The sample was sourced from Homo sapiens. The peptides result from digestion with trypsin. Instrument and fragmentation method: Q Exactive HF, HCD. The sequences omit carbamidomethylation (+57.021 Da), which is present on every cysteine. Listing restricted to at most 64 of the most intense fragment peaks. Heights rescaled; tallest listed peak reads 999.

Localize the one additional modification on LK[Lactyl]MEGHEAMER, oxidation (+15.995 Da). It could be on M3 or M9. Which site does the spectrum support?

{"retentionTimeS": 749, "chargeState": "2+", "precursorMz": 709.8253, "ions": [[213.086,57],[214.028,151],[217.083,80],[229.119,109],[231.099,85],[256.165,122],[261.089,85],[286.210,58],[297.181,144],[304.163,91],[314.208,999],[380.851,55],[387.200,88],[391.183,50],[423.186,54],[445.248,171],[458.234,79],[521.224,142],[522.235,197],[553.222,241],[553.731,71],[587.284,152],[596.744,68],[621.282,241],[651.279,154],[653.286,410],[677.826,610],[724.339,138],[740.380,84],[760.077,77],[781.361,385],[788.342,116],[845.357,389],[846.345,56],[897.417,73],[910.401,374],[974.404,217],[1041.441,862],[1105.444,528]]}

Checked against y4 at 522.235, y7 at 845.357 and y8 at 974.404: M9 fits, no fit for M3. The site of modification is M9; the peptide is LK[Lactyl]MEGHEAM[Oxidation]ER.

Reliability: probable
Matched peaks:
- 314.208: b2
- 1041.441: y9-CH4SO
- 677.826: parent-CH4SO^2
- 1105.444: y9
- 653.286: y10^2
- 845.357: y7
- 781.361: y7-CH4SO
- 910.401: y8-CH4SO
- 553.222: y9^2
- 621.282: y10-CH4SO^2
- 974.404: y8
- 522.235: y4
- 445.248: b3
- 651.279: y5
- 587.284: y5-CH4SO
- 297.181: b2-NH3
- 521.224: y9-CH4SO^2
- 724.339: y6-CH4SO
- 788.342: y6
- 304.163: y2
- 387.200: y3-CH4SO
- 261.089: internal ME
- 458.234: y4-CH4SO
- 897.417: b7
- 286.210: a2
- 423.186: y7^2
- 391.183: y7-CH4SO^2